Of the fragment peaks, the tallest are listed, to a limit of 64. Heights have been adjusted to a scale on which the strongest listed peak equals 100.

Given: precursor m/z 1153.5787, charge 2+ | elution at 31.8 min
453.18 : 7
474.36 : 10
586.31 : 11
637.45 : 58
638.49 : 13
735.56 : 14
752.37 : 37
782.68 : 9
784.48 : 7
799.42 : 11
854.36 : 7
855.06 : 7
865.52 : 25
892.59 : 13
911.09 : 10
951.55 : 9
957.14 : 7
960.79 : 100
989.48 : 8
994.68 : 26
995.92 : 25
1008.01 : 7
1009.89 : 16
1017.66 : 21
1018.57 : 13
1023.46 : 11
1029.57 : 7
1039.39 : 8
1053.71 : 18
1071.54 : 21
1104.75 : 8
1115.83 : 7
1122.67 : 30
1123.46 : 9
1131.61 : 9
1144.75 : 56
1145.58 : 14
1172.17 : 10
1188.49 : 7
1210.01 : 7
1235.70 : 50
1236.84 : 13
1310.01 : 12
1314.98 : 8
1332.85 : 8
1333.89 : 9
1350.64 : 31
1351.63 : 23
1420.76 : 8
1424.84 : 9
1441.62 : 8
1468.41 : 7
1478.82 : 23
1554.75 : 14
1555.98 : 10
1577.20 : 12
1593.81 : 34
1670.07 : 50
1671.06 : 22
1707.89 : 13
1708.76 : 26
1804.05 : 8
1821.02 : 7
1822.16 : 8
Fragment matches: y4 at 474.36 | y5 at 637.45 | y6 at 752.37 | y7 at 865.52 | y8 at 994.68 | y9 at 1122.67 | y10 at 1235.70 | y11 at 1350.64 | y12 at 1478.82 | y13 at 1593.81 | y14 at 1707.89 | y14(2+) at 854.36 | y15 at 1821.02 | y15(2+) at 911.09 | y16(2+) at 960.79 | b10 at 1071.54 | b13 at 1441.62 | b14 at 1554.75 | b15 at 1670.07 | y11-H2O at 1332.85 | y16-H2O(2+) at 951.55 | b13-NH3 at 1424.84 | y18(2+) or b10-H2O at 1053.71 | prec-H2O(2+) at 1144.75 | y5+i at 638.49 | y10+i at 1236.84 | y11+i at 1351.63 | b15+i at 1671.06 | y15+i at 1822.16
Assignment: TVADVLNDKDIQEIDYEAVR
Est. probability: 99%
Modified residues: none; Formula: C99H160N26O37; Precursor mass error: -0.4 ppm; Share of listed intensity explained: 66%; Cleavages seen: 13 of 19; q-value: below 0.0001; Order not shown by the fragments: T1-D4, E17-R20

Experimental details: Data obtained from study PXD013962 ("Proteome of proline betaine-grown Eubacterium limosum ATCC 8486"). This sample is of Eubacterium limosum origin. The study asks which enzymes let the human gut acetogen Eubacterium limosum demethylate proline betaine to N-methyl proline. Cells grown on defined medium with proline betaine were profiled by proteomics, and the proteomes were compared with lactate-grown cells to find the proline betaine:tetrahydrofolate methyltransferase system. Recorded for this sample: strain: ATCC 8486; material: cells; medium: defined medium with 50 mM proline betaine; treatment: growth substrate proline betaine. The proteins had been digested by trypsin. Acquired on Orbitrap Fusion. Fragment masses are of low resolution, good to about 0.5 m/z.